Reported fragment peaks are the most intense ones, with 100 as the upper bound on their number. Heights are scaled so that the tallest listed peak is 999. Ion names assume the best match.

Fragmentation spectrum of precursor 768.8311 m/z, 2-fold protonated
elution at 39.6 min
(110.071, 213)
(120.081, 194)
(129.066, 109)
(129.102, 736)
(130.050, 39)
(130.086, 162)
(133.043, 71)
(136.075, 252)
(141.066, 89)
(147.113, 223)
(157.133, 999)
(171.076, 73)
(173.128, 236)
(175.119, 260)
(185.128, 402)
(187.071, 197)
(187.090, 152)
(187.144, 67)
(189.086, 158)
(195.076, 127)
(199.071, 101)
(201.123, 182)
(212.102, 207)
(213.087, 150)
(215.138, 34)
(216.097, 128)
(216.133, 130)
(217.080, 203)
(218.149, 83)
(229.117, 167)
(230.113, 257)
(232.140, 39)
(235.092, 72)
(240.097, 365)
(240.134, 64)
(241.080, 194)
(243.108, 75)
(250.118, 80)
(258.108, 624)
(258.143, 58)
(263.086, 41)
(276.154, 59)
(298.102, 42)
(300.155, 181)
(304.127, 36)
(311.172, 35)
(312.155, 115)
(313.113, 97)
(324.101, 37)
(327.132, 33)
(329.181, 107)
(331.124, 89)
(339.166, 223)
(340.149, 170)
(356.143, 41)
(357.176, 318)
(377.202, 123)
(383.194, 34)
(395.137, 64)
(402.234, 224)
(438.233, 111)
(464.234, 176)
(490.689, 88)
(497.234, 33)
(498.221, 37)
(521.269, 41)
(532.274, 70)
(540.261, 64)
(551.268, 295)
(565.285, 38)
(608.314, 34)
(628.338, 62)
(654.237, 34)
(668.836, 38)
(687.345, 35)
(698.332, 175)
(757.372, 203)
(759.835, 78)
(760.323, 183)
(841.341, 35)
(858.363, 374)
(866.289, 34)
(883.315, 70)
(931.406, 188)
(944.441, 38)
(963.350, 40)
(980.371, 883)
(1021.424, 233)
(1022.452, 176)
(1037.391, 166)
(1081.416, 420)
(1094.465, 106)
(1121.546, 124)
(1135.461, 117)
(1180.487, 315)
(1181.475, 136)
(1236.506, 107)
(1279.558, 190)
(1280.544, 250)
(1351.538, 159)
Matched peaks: {"y1": 147.113, "y2": 276.154, "y3": 377.202, "y4": 464.234, "y5": 551.268, "y6": 698.332, "y7": 858.363, "y8": 1021.424, "y9": 1135.461, "y10": 1236.506, "y11": 1351.538, "b2": 185.128, "b3": 300.155, "y1-H2O": 129.102, "y1-NH3": 130.086, "y2-H2O": 258.143, "y7-NH3": 841.341, "b4-H2O": 383.194, "b5-H2O": 497.234, "b5-NH3": 498.221, "a2": 157.133, "internal DTN-H2O": 313.113, "internal DTN": 331.124, "internal C(cam)FS": 395.137, "imm(F)": 120.081, "imm(C(cam))": 133.043, "imm(Y)": 136.075}
Assignment: ALDTNYC(cam)FSSTEK picked at isotope +1 (confidence 90%)
Formula: C65H98N16O25S
Matched intensity: 34%
Bond coverage: 11 of 12
Protein: Transforming growth factor beta-1 proprotein (TGFB1, P01137)
Position in protein: 279-291
Order not shown by the fragments: A1-L2

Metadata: The sample was taken from Homo sapiens. Experimental condition: clinical group: rheumatoid arthritis; material: CD4+ T cells; treatment: tocilizumab; time: 4 months; method: LC-MS/MS Q Exactive. The proteins had been digested by trypsin. The technique used to fragment the peptides was HCD.